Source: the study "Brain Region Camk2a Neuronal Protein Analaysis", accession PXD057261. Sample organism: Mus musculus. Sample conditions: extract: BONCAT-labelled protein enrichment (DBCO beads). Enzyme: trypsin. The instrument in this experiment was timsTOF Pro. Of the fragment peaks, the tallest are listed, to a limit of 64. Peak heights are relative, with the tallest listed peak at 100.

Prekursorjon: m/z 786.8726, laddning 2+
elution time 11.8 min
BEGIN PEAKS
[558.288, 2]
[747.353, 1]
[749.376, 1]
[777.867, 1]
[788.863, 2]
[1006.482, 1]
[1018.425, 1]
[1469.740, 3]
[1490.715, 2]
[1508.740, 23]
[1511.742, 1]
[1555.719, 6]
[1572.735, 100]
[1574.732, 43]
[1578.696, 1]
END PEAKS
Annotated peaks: 749.38 b7, 777.87 parent-H2O^2+, 1006.48 b9, 1572.74 parent
Proposed sequence: KGIEGTYQELC[+57.0215]M[+15.9949]K, probability 60%; alternatively none of these, probability 40%
Neutral mass: 1571.731 Da